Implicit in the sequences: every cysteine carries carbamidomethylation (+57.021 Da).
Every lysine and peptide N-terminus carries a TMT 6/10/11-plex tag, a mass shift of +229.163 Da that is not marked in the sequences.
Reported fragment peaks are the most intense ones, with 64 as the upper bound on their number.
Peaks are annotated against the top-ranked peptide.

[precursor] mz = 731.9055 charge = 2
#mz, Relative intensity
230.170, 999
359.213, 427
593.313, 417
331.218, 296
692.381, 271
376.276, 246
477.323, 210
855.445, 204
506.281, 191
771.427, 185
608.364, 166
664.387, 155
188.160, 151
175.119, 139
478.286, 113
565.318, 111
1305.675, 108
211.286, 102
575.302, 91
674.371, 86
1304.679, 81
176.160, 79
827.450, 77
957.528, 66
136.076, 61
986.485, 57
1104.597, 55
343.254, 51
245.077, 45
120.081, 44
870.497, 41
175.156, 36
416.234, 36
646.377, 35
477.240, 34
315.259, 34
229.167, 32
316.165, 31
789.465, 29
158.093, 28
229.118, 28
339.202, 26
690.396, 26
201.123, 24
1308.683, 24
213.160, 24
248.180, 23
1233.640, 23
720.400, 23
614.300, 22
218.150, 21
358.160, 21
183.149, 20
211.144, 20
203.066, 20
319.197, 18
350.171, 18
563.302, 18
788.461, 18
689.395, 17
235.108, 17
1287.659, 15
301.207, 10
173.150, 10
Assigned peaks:
- immonium F, 120.081
- immonium Y, 136.076
- intact tag, 230.170
- int FS, 235.108
- a1, 331.218
- int SVY, 350.171
- b1, 359.213
- y1, 376.276
- y2, 477.323
- a2, 478.286
- b2, 506.281
- a3, 565.318
- b3-H2O, 575.302
- b3, 593.313
- y3, 608.364
- a4, 664.387
- b4-H2O, 674.371
- b4, 692.381
- y4, 771.427
- a5, 827.450
- b5, 855.445
- y5, 870.497
- y6, 957.528
- b6, 986.485
- y7, 1104.597
Sequence: EFSVYMTK
Estimated probability: 99%
Modifications: only the fixed ones | Elemental formula: C62[13C]8H109N11[15N]2O18S | Matched intensity: 75% | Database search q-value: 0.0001 | From protein: Aspartate aminotransferase, mitochondrial (Got2, P05202) | Organism: Mus musculus | Measured neutral mass: 1461.796 Da | Order not shown by the fragments: none

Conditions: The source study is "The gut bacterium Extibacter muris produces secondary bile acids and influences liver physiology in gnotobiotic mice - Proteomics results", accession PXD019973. Sample organism: Mus musculus. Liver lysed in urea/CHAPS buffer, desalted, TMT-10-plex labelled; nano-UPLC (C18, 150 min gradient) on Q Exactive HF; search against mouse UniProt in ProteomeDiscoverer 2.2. Conditions of this sample: material: liver. Protein cleavage by trypsin. The spectra were recorded on Q Exactive HF.